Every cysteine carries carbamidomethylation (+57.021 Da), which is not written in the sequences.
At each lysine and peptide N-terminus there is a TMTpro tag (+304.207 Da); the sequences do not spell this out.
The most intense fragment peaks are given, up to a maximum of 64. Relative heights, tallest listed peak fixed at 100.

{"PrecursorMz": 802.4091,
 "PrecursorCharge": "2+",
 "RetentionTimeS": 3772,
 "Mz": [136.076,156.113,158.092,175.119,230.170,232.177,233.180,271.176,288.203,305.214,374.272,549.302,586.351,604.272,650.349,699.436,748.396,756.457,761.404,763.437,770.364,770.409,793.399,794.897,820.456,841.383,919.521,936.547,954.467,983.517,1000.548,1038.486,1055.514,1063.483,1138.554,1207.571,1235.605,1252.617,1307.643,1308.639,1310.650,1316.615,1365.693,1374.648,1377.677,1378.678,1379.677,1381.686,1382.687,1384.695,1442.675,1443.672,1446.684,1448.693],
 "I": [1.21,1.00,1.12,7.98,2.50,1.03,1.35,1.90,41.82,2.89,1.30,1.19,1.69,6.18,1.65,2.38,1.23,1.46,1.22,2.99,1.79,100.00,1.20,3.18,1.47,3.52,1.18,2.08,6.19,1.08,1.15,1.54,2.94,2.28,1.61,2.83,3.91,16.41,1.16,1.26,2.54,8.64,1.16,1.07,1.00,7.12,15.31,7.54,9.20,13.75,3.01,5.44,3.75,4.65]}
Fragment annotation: y1 +R 175.119 | y2 +I 288.203 | y6 841.383 | y7 +L 954.467 | y8 +T 1055.514 | b2 +PM(+15.99) 549.302 | b3 +T 650.349 | b4 +L 763.437 | b5 +G 820.456 | b6 +Y 983.517 | b8 +W(+31.99)D 1316.615 | y1-NH3 158.092 | y2-NH3 271.176 | y4-NH3 604.272 | y8-NH3 1038.486 | y9-CH4SO 1138.554 | b3-CH4SO 586.351 | b4-CH4SO 699.436 | b5-CH4SO 756.457 | b6-CH4SO 919.521 | b8-CH4SO 1252.617 | b9-CH4SO 1365.693 | a1 374.272 | p-CH4SO²⁺ 770.409 | p-H2O²⁺ 793.399 | imm Y 136.076 | whole tag 305.214
Sequence: PM(+15.99)TLGYW(+31.99)DIR (confidence 65%); else P(+15.99)MTLGYW(+31.99)DIR (confidence 25%)
Measured neutral mass: 1602.804 Da

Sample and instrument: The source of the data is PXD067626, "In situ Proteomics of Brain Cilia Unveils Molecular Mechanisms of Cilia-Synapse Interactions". The biological material was derived from Mus musculus. The sample: extract: streptavidin-enriched biotinylated proteins; fraction: fraction 10. The digestion used trypsin. Fragmentation | HCD.